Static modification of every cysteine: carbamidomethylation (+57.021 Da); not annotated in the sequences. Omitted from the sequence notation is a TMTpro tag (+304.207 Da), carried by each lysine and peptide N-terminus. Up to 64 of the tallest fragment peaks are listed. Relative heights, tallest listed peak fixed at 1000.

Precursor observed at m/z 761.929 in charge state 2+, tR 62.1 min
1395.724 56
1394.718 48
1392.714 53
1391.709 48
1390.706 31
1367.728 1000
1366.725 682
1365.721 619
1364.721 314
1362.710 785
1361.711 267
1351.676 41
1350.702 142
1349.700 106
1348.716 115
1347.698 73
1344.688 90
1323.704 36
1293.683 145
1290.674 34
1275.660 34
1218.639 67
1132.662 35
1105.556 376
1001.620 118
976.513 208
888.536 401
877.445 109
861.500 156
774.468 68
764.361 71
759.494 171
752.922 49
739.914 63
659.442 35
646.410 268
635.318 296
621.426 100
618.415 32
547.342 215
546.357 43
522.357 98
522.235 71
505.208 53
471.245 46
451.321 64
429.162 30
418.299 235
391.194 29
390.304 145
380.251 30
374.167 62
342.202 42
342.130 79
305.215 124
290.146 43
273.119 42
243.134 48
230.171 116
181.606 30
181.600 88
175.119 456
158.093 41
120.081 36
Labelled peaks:
158.093	y1-17
175.119	y1
273.119	y2-17
290.146	y2
305.215	intact tag
342.202	int(EVI)
374.167	y3-17
390.304	a1
391.194	y3
418.299	b1
471.245	int(EVIE)
505.208	y4-17
522.235	y4
547.342	b2
618.415	a3
635.318	y5
646.410	b3
752.922	precursor-18^2+
759.494	b4
764.361	y6
877.445	y7
888.536	b5
976.513	y8
1001.620	b6
1105.556	y9
1132.662	b7
Call: IEVIEIMTDR, probability 0.99
Calculated monoisotopic mass: 1521.8397 Da
Matched intensity: 39%
Measured neutral mass: 1521.843 Da

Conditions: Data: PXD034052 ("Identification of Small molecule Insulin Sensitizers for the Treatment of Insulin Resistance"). The sample originates from Mus musculus. Sample conditions: multiplex: pooled TMTpro-16plex channels of mixed experimental conditions. Proteolysis: trypsin. Acquisition: HCD on Orbitrap Eclipse.